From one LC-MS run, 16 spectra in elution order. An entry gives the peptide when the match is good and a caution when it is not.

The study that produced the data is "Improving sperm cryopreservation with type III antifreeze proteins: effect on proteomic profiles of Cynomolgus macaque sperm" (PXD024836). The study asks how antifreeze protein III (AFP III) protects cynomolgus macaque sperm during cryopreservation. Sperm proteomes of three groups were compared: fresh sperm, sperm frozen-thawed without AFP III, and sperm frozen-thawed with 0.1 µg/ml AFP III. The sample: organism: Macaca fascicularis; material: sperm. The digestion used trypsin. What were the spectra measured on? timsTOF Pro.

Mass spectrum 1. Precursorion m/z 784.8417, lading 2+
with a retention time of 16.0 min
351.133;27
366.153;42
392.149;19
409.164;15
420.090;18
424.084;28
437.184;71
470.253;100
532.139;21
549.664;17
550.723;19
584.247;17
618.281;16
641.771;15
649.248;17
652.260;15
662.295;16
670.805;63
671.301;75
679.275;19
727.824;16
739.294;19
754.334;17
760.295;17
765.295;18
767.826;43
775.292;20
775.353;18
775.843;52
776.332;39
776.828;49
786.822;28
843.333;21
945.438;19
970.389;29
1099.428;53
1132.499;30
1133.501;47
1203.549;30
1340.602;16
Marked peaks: b3 = 366.153; b4 = 437.184; y4 = 470.253; b5 = 584.247; y11-NH3^2+ = 662.295; y11^2+ = 670.805; y11^2+ 13C = 671.301; y12^2+ = 727.824; precursor-H2O^2+ = 775.843; precursor-NH3^2+ = 776.332; precursor-NH3^2+ 13C = 776.828; b8 = 970.389; b9 = 1099.428; y9 = 1132.499; y10 = 1203.549; y11 = 1340.602
Suggested sequence: NNHAFEEQEPPEK
Chance of being right: 99%
Also possible: none found

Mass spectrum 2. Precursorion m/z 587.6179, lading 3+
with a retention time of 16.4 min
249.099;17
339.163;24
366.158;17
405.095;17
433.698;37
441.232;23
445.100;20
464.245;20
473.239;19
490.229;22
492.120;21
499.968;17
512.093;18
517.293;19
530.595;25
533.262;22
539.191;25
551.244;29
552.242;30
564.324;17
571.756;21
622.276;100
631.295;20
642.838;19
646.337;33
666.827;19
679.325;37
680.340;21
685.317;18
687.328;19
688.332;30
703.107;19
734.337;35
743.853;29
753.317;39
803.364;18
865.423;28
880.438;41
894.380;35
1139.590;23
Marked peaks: b3 = 339.163; y4 = 517.293; b5 = 551.244; b6 = 622.276; y5 = 646.337; b12^2+ = 679.325; internal PHEIQE = 734.337; b7 = 753.317; y7 = 880.438; y9 = 1139.590
Suggested sequence: QD[Dehydrated]LPDAMKPHEIQEK
Chance of being right: 55%
Also possible: QDLPD[Dehydrated]AMKPHEIQEK, probability 30%; anything else, probability 15%
These differ only in where the modification sits.

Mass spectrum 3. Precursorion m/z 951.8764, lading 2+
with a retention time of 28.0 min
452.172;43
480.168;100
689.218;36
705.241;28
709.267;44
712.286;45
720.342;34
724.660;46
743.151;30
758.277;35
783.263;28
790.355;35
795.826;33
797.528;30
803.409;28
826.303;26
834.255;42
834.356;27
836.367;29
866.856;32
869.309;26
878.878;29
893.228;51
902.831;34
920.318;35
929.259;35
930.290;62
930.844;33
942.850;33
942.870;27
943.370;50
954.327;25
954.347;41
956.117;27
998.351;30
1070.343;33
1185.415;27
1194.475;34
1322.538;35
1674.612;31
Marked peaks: a5 = 452.172; b5 = 480.168; b7 = 709.267; y12^2+ = 712.286; y7 = 834.356; b8 = 869.309; precursor-H2O^2+ = 942.870; precursor-NH3^2+ = 943.370; b9 = 998.351; y10 = 1194.475; y11 = 1322.538
Suggested sequence: GDSGYTQC[Carbamidomethyl]EADNLQC[Carbamidomethyl]GK
Chance of being right: 70%
Also possible: anything else, probability 30%

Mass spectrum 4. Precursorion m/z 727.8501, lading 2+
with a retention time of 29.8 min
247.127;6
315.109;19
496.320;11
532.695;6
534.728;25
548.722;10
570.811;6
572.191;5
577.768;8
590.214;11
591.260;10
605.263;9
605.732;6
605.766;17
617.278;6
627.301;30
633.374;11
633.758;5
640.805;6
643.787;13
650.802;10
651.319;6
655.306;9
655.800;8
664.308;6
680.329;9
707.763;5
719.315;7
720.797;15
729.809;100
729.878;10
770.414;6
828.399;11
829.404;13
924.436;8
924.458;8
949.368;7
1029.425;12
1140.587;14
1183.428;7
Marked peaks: b3 = 315.109; y4 = 496.320; b9^2+ = 548.722; y9^2+ = 570.811; b5 = 572.191; b10^2+ = 605.263; y5 = 633.374; y9 = 1140.587
Suggested sequence: PGC[Carbamidomethyl]PC[Carbamidomethyl]LHHHIVK
Chance of being right: 99%
Also possible: none found

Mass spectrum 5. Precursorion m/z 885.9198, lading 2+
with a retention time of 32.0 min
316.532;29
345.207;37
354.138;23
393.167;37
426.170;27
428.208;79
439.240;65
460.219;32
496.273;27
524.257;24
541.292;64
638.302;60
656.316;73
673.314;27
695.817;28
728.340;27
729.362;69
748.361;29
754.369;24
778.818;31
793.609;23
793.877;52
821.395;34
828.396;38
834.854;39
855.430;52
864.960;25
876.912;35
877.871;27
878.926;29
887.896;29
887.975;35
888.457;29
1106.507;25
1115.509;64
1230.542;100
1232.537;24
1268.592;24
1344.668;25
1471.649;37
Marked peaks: no ion series assigned
Suggested sequence: unknown

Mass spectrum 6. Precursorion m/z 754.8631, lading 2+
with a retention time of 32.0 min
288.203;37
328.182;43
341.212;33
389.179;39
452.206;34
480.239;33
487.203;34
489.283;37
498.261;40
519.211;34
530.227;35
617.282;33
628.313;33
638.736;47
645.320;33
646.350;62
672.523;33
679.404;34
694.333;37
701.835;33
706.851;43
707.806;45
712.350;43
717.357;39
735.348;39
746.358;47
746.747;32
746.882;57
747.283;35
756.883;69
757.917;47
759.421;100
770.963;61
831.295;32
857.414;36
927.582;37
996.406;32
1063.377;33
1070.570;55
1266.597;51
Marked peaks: y2 = 288.203; b5 = 530.227; y6 = 646.350; precursor-NH3^2+ = 746.358; y7 = 759.421
Suggested sequence: DKDGNGYISAAELR
Chance of being right: 60%
Also possible: anything else, probability 40%

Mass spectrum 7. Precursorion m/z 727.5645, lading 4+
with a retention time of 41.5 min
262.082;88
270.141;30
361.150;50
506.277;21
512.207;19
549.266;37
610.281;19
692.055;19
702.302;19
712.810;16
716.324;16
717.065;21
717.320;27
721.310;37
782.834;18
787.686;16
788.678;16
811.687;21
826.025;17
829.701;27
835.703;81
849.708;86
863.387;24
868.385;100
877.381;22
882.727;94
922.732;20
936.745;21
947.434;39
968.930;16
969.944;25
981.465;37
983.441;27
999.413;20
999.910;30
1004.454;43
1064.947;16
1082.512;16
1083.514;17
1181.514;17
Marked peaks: b2 = 262.082; b3 = 361.150; y4 = 549.266; y10^2+ = 610.281; y24^4+ = 702.302; y6 = 721.310; y20^3+ = 787.686; y21^3+ = 826.025; y22^3+ = 849.708; y7 = 868.385; y23^3+ = 882.727; y16^2+ = 968.930; y8 = 981.465; y17^2+ = 1004.454; y9 = 1082.512; y9 13C = 1083.514
Suggested sequence: TC[Carbamidomethyl]VADESHAGC[Carbamidomethyl]EK[Carbamyl]SLHTLFGDELC[Carbamidomethyl]K
Chance of being right: 60%
Also possible: anything else, probability 40%

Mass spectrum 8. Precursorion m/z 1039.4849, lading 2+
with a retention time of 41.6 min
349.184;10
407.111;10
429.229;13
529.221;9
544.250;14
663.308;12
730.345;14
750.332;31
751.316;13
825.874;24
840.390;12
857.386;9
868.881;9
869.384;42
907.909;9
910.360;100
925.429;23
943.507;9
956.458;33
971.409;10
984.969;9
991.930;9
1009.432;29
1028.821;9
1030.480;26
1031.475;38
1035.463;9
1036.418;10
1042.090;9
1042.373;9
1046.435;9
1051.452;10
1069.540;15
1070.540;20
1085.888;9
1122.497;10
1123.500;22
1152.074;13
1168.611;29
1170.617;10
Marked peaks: y3 = 349.184; b4 = 429.229; b5 = 544.250; y6 = 663.308; y13-H2O^2+ = 730.345; y7 = 750.332; b8 = 857.386; y16^2+ = 868.881; y8 = 910.360; y17^2+ = 925.429; b9 = 956.458; y9 = 1009.432; precursor-H2O^2+ = 1030.480; b10 = 1069.540; b10 13C = 1070.540; y10 = 1122.497; b11 = 1168.611
Suggested sequence: DILSN[Deamidated]GQQVLVC[Carbamidomethyl]SQEGSSR
Chance of being right: 90%
Also possible: none found

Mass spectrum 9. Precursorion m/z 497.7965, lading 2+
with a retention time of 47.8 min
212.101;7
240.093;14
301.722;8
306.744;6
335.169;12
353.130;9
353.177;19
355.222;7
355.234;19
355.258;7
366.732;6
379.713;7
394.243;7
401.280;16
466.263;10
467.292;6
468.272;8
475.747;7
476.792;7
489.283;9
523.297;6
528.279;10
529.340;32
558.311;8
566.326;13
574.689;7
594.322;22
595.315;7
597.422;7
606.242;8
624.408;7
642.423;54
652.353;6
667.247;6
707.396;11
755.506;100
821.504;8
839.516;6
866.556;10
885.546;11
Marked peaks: no ion series assigned
Suggested sequence: none found

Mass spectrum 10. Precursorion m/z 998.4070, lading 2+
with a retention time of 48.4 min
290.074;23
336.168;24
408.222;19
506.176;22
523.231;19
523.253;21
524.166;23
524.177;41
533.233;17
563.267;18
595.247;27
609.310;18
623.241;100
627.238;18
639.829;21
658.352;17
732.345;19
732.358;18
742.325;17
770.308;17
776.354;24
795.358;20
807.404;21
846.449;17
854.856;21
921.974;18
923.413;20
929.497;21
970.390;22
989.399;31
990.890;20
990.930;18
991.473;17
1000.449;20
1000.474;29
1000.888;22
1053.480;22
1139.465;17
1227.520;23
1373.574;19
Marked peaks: b2 = 290.074; y3 = 408.222; b4-H2O = 506.176; y4 = 523.253; b4 = 524.177; a5 = 595.247; b5 = 623.241; b6 = 770.308; y7 = 807.404; precursor-H2O^2+ = 989.399; y10 = 1139.465; y12 = 1373.574
Suggested sequence: C[Carbamidomethyl]ESFVFSGC[Carbamidomethyl]DGNLN[Deamidated]NFK
Chance of being right: 75%
Also possible: C[Carbamidomethyl]ESFVFSGC[Carbamidomethyl]DGN[Deamidated]LNNFK, probability 5%; C[Carbamidomethyl]ESFVFSGC[Carbamidomethyl]DGNLNN[Deamidated]FK, probability 5%
These differ only in where the modification sits.

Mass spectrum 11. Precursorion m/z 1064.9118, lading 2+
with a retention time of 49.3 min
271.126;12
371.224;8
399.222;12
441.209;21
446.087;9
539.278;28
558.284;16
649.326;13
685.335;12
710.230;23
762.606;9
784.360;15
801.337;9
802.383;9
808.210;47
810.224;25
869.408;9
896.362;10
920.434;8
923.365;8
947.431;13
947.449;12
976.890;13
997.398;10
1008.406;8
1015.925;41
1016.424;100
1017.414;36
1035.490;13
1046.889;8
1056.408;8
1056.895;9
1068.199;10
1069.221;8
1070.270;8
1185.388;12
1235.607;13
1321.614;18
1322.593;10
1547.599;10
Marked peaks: no ion series assigned
Suggested sequence: no peptide assigned

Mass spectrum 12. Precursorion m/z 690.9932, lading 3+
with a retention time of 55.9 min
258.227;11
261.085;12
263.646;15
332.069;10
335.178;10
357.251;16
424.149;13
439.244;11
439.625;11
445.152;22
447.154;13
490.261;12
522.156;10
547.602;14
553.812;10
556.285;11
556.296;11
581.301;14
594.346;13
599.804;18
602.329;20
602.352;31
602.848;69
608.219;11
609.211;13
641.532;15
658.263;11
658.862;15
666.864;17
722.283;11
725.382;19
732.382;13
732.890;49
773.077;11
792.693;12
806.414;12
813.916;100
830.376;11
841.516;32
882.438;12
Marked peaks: b3 = 332.069; y3 = 357.251; internal YME = 424.149; b4 = 445.152; y9^2+ = 553.812; y10^2+ = 602.352; b5 = 608.219; y11^2+ = 666.864; y12^2+ = 732.382; y13^2+ = 813.916; y7 = 841.516
Suggested sequence: C[Pyro-carbamidomethyl]GMIYMEPHQLGWKPLK
Chance of being right: 40%
Also possible: anything else, probability 60%

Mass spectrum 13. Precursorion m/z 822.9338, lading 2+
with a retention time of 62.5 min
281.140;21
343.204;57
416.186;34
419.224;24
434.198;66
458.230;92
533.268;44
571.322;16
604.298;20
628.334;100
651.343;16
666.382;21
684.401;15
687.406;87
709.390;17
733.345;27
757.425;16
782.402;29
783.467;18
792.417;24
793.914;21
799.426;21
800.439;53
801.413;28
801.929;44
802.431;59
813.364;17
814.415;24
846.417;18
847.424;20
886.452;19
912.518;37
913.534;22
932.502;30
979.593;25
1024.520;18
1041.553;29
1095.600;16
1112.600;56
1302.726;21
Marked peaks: y3 = 343.204; b4-H2O = 416.186; internal TFVA = 419.224; b4 = 434.198; y4 = 458.230; b5 = 533.268; y5 = 571.322; b6 = 604.298; y6 = 628.334; b7 = 733.345; y7-NH3 = 782.402; y7 = 799.426; precursor-NH3^2+ = 814.415; b8 = 846.417; b8 13C = 847.424; y8 = 912.518; y9-NH3 = 1024.520; y9 = 1041.553; y10 = 1112.600
Suggested sequence: ANTFVAELK[Carbamyl]GLDPAR
Chance of being right: 90%
Also possible: none found

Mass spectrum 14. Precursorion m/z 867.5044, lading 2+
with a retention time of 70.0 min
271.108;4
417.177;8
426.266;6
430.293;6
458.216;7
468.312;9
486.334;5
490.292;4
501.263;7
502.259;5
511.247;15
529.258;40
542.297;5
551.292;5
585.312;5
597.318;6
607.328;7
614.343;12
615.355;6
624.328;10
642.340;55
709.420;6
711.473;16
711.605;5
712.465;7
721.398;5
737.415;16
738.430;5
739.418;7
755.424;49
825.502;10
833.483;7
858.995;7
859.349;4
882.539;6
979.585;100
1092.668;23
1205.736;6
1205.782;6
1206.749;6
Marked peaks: y4 = 430.293; y10^2+ = 490.292; a6 = 501.263; b6-H2O = 511.247; b6 = 529.258; a7 = 614.343; b7-H2O = 624.328; b7 = 642.340; y7 = 711.473; b8-H2O = 737.415; b8 = 755.424; precursor-NH3^2+ = 858.995; y9 = 882.539; y10 = 979.585; y11 = 1092.668
Suggested sequence: AATDGLLLPGNPAIGILK
Chance of being right: 90%
Also possible: none found

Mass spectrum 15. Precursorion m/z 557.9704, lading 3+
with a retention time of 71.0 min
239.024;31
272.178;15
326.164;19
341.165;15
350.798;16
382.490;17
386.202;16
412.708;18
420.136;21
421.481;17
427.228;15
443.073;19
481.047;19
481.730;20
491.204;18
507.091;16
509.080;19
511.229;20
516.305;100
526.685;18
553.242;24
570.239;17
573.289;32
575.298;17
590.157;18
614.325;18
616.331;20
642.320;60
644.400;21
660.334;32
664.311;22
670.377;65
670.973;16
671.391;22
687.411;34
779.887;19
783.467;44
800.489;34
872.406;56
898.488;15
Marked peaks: y4 = 516.305; b5 = 573.289; b6-H2O = 642.320; b6 = 660.334; y5-NH3 = 670.377; y5 = 687.411; y6-NH3 = 783.467; y6 = 800.489; b8 = 872.406; y7-NH3 = 898.488
Suggested sequence: FPSQLSPDLK[Carbamyl]DLLR
Chance of being right: 40%
Also possible: anything else, probability 60%

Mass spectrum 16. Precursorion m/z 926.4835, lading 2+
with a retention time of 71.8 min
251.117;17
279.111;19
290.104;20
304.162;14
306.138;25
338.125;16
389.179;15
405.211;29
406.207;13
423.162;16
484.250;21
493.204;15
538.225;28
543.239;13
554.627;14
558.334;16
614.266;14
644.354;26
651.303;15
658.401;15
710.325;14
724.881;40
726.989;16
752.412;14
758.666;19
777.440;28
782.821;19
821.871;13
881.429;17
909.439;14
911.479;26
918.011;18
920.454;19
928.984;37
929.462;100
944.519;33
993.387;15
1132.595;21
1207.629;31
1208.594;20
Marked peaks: no ion series assigned
Suggested sequence: no peptide assigned